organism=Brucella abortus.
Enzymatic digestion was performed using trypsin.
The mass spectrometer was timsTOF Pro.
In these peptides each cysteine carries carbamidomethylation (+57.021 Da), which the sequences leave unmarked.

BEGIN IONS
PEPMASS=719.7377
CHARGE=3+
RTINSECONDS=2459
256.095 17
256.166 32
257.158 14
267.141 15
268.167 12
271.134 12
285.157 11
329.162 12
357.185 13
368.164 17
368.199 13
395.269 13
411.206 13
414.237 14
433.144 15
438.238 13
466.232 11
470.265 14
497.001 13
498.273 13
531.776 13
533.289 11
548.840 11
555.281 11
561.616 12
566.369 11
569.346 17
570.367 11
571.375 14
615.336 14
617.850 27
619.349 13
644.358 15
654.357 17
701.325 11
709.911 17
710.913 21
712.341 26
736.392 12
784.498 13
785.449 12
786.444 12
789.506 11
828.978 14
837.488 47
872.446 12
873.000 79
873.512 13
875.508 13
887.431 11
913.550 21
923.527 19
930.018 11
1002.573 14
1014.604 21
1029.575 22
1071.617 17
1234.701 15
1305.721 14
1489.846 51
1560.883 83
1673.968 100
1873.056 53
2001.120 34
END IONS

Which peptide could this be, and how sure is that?
VGGAQAIAALAYGTETIRPVAK
Conf.: 99%

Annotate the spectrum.
256.17 (internal AIA), 267.14 (b4-H2O), 268.17 (internal PVA), 285.16 (b4), 570.37 (y5), 617.85 (y11++), 644.36 (y12-H2O++), 709.91 (y13++), 784.50 (y7), 828.98 (y16-NH3++), 837.49 (y16++), 873.00 (y17++), 913.55 (y8), 923.53 (b11), 1014.60 (y9), 1029.58 (y21++), 1071.62 (y10), 1234.70 (y11), 1305.72 (y12), 1489.85 (y14), 1560.88 (y15), 1673.97 (y16), 1873.06 (y18), 2001.12 (y20)

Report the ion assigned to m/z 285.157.
m/z 285.157, ion b4, the first 4 residues (VGGA), charge 1+.

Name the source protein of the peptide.
Histidinol dehydrogenase (hisD, Q57F99), residues 187 to 208.

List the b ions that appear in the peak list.
b4 and b11.

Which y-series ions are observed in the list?
y5, y7, y8, y9, y10, y11, y12, y13, y14, y15, y16, y17, y18, y20 and y21.